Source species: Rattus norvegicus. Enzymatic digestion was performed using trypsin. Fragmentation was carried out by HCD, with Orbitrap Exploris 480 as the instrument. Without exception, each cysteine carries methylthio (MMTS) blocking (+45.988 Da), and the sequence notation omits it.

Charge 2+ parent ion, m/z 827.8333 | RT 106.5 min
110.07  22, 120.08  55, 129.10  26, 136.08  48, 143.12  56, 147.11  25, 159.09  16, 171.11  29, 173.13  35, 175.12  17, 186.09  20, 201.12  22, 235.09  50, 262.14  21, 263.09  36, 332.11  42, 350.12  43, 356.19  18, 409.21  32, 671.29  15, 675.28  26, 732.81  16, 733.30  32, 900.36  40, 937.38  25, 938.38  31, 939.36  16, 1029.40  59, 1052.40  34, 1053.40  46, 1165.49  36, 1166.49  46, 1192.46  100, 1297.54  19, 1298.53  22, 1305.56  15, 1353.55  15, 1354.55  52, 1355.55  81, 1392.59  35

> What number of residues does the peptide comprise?
The peptide has 13 residues.

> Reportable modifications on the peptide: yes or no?
Modifications to report: none.

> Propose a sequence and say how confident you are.
LCSLYENDCIFDK
Chance of being right: 0.99
Other candidates: none

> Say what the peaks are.
120.08 (Imm-F); 129.10 (y1-H2O); 136.08 (Imm-Y); 147.11 (y1); 173.13 (int. SL-CO); 201.12 (int. SL); 235.09 (a2); 262.14 (y2); 263.09 (b2); 332.11 (b3-H2O); 350.12 (b3); 409.21 (y3); 671.29 (y5); 900.36 (y7); 1029.40 (y8); 1192.46 (y9); 1305.56 (y10); 1392.59 (y11)

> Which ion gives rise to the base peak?
m/z 1192.46 is assigned as y9, that is, the last 9 residues (YENDCIFDK), charge 1+.